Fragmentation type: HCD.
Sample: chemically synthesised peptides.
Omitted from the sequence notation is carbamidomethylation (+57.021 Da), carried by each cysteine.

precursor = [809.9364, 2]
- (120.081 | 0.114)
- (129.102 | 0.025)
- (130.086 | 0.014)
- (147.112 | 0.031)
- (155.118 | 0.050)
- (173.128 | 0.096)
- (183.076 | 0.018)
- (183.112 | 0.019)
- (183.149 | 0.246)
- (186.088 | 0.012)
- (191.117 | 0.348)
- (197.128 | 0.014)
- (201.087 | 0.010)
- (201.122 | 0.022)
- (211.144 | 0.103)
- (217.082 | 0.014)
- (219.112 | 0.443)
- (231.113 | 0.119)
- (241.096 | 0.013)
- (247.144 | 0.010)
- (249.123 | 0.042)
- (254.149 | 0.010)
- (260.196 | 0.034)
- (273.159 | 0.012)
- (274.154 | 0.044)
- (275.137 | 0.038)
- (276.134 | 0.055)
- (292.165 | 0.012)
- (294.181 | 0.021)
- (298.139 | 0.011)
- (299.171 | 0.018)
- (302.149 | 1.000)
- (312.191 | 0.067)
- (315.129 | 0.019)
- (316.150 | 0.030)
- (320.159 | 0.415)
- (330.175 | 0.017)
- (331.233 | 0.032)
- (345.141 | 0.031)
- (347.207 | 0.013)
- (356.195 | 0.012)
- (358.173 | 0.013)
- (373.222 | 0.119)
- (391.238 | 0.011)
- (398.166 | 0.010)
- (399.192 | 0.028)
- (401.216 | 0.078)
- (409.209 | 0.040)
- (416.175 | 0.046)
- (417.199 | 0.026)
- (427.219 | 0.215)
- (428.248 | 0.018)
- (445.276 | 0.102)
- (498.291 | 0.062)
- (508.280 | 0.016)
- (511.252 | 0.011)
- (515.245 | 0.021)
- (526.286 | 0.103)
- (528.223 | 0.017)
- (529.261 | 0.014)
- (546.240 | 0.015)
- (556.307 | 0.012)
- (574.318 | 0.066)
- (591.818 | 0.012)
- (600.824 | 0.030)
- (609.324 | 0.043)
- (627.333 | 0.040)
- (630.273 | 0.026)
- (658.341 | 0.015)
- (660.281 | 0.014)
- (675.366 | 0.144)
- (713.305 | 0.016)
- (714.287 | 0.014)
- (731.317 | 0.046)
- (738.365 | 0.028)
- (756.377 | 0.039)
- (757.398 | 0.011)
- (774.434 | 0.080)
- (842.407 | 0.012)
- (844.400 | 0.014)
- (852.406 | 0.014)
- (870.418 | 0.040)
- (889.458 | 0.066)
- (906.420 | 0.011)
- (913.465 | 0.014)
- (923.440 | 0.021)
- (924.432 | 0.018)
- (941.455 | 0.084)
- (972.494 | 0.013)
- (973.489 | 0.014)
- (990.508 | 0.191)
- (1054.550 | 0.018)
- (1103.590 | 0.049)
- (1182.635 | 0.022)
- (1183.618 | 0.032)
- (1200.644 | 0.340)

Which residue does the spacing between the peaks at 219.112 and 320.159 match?
Peak-to-peak difference 101.047; matches threonine (T), residue mass 101.048.

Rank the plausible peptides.
AFTVPITDVTENALK [firm, 99%]

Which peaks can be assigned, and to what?
mz,ion
120.081,imm. F
129.102,y1-H2O
130.086,y1-NH3
147.112,y1
173.128,int(TV-CO)
183.112,int(TV-H2O)
183.149,int(PI-CO)
186.088,int(NA)
191.117,a2
197.128,int(VP)
201.122,int(TV)
211.144,int(PI)
217.082,int(TD)
219.112,b2
231.113,int(FT-H2O)
249.123,int(FT)
260.196,y2
292.165,a3
294.181,int(PIT-H2O)
298.139,int(TDV-H2O)
299.171,int(NAL)
302.149,b3-H2O
312.191,int(PIT)
315.129,int(ENA)
316.150,int(TDV)
320.159,b3
331.233,y3
345.141,int(TEN)
401.216,b4-H2O
416.175,int(TENA)
417.199,int(TDVT)
427.219,int(PITD)
428.248,y4-NH3
445.276,y4
526.286,int(PITDV)
556.307,y5-H2O
574.318,y5
591.818,y11-H2O++
600.824,y11++
627.333,int(PITDVT)
658.341,y6-NH3
675.366,y6
774.434,y7
889.458,y8
972.494,y9-H2O
973.489,y9-NH3
990.508,y9
1103.590,y10
1182.635,y11-H2O
1183.618,y11-NH3
1200.644,y11

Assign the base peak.
The peak at m/z 302.149 is b3-H2O: the first 3 residues (AFT), charge 1+ after loss of water.

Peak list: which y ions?
y1, y2, y3, y4, y5, y6, y7, y8, y9, y10 and y11.